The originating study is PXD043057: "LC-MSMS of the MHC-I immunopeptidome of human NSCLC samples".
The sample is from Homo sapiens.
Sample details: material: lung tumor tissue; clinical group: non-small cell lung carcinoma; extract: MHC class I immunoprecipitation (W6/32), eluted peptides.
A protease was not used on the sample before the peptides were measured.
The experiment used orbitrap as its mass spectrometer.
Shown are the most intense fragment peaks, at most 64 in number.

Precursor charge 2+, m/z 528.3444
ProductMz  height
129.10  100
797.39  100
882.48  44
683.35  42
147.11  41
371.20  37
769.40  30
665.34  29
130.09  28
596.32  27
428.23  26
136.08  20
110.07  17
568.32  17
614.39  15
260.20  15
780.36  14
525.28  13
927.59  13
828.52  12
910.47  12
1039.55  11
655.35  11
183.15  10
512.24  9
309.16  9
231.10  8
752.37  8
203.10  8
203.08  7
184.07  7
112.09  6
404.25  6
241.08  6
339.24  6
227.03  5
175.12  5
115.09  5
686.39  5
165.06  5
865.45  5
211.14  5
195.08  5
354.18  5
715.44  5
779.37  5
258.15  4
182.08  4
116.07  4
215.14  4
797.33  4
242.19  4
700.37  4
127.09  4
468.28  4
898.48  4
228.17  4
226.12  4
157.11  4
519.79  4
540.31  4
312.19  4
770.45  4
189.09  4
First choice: KVLTPIKEK
Chance of being right: 0.90
Mods: none
Molecular formula: C49H90N12O13
Monoisotopic mass: 1054.6750 Da
Mass error: -0.7 ppm
Bond coverage: 6 of 8
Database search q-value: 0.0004
Source protein: Centrosomal protein of 120 kDa (CEP120, Q8N960)
Taxon: Homo sapiens
Order taken from the database: P5-I6, K7-E8
Assigned peaks:
m/z 129.10: y1-H2O
m/z 130.09: y1-NH3
m/z 147.11: y1
m/z 211.14: b2-NH3
m/z 228.17: b2
m/z 258.15: y2-H2O
m/z 404.25: y3
m/z 614.39: y5
m/z 715.44: y6
m/z 828.52: y7
m/z 927.59: y8
Apparently also in the isolation window: RVDGPASNLK (2+, m/z 528.79): y2 260.20, b3 371.20, b4 428.23, b5 525.28, b6 596.32, b7 683.35, y7 686.39, b8 797.39, b9 910.47